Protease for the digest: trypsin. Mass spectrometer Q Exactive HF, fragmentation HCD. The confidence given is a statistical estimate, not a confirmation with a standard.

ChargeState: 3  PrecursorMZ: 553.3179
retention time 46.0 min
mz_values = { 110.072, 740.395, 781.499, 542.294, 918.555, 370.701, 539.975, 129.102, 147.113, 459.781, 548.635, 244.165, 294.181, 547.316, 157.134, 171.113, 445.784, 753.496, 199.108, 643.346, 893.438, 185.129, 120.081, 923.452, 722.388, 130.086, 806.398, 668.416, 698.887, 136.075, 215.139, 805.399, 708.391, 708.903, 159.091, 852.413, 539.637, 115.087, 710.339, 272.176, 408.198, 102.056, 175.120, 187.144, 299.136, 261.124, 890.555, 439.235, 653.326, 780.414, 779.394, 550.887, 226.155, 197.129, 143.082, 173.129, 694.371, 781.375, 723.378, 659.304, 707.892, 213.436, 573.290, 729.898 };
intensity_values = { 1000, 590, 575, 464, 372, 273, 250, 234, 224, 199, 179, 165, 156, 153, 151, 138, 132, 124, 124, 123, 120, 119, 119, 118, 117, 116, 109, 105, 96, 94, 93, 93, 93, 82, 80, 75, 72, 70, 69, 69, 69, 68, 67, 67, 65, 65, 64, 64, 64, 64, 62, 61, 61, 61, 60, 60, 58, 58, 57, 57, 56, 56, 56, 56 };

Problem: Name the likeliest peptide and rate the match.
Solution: ELGRVILHPTPNSPK
Estimated confidence: confident, 99%

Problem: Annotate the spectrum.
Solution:
m/z 102.06: a1
m/z 110.07: imm H
m/z 129.10: y1-H2O
m/z 130.09: y1-NH3
m/z 147.11: y1
m/z 171.11: LG internal
m/z 199.11: PT internal
m/z 215.14: a2
m/z 226.16: y2-H2O
m/z 244.17: y2
m/z 299.14: PNS internal
m/z 370.70: y7²⁺
m/z 439.24: y8²⁺
m/z 459.78: b8²⁺
m/z 542.29: y5
m/z 547.32: precursor-H2O³⁺
m/z 643.35: y6
m/z 668.42: b6
m/z 698.89: b13-H2O²⁺
m/z 707.89: b13²⁺
m/z 708.39: b13²⁺+i
m/z 722.39: y7-H2O
m/z 723.38: y7-NH3
m/z 740.40: y7
m/z 753.50: a7
m/z 781.50: b7
m/z 890.56: a8
m/z 918.56: b8

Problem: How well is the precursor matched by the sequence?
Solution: The m/z calculates to 553.3177, so the error is +0.4 ppm.

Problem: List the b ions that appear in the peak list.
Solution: b6, b7, b8 and b13.

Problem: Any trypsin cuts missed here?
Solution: The number of missed sites is 1: after R4.